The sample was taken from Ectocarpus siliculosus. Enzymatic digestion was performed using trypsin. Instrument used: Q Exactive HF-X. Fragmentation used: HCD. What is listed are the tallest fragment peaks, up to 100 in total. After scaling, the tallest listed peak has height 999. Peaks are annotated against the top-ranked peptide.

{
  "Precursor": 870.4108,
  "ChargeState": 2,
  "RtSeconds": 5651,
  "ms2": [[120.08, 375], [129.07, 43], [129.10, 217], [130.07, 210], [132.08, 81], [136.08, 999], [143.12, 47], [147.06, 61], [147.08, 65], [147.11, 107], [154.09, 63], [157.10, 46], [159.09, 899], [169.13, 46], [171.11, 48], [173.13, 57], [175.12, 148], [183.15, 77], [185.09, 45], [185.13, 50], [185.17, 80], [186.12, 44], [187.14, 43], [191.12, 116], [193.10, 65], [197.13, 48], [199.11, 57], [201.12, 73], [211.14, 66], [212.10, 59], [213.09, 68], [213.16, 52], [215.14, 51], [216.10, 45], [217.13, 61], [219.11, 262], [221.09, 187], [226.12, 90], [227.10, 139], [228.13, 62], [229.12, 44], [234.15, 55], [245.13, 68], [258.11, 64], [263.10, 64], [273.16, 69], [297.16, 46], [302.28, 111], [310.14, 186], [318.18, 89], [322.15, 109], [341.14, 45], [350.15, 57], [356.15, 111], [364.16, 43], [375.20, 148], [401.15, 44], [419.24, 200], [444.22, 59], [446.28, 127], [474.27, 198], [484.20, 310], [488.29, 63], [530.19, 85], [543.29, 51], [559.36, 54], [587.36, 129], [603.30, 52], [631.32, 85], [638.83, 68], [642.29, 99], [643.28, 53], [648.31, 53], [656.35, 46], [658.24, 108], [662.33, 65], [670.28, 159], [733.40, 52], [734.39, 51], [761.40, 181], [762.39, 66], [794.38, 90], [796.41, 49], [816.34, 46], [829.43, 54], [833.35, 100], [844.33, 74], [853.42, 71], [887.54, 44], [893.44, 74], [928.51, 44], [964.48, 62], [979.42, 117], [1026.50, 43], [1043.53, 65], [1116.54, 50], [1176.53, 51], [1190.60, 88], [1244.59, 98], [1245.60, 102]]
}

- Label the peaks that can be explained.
  147.08: y2; 310.14: y3; 979.42: y8; 219.11: b2; 318.18: b3; 375.20: b4; 474.27: b5; 587.36: b6; 761.40: b7; 1116.54: b10; 1244.59: b11; 129.07: y2-18; 191.12: a2; 446.28: a5; 559.36: a6; 733.40: a7; 356.15: PEE internal; 401.15: C[Propionamide]PE internal; 484.20: PEEQ internal; 530.19: C[Propionamide]PEE internal; 670.28: PEEQW internal; 833.35: PEEQWY internal; 120.08: imm. F; 136.08: imm. Y; 159.09: imm. W; 1245.60: b11+i

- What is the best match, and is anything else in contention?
  AFVGVLC[Propionamide]PEEQWYGA
Posterior probability: 0.90

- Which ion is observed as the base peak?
  m/z 136.08 is imm. Y: the immonium ion of tyrosine.

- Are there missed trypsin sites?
  No.